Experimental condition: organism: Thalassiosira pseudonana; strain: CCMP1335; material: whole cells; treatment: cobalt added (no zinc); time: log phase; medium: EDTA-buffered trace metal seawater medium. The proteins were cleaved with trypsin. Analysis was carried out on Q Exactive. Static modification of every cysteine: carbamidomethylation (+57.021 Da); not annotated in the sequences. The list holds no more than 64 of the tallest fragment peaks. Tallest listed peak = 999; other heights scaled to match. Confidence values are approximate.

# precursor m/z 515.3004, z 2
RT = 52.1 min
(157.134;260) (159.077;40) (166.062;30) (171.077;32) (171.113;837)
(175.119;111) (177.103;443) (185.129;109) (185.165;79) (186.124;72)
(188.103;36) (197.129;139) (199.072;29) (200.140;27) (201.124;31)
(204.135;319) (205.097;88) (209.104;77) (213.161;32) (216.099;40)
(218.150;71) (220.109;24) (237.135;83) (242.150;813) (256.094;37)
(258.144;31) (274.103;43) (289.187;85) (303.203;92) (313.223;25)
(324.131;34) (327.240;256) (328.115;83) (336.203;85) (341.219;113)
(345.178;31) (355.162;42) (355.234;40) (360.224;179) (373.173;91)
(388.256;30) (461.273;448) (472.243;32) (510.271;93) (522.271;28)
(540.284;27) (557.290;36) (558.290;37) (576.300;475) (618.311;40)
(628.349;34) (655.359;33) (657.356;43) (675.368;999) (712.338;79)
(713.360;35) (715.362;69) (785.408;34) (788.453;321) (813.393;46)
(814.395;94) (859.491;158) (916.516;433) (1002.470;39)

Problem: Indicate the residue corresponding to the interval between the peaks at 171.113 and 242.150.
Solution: The distance between the peaks is 71.037, which fits the residue mass of alanine (A), 71.037.

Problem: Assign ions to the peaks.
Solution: 157.134 -> int AL-CO, 159.077 -> int TG, 171.113 -> b2, 185.129 -> int AL, 186.124 -> y2-H2O, 204.135 -> y2, 242.150 -> b3, 327.240 -> a4, 355.234 -> b4, 388.256 -> y4, 557.290 -> y6-NH3, 657.356 -> y7-H2O, 675.368 -> y7, 788.453 -> y8, 859.491 -> y9, 916.516 -> y10

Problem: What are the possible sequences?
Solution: LGALTGEALGK
Estimated confidence: high, 99%
Other contenders: none found

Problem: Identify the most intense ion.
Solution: The peak at m/z 675.368 is y7: the last 7 residues (TGEALGK), charge 1+.

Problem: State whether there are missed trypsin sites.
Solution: None.

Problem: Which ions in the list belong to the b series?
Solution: b2, b3 and b4.

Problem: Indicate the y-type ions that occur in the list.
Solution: y2, y4, y7, y8, y9 and y10.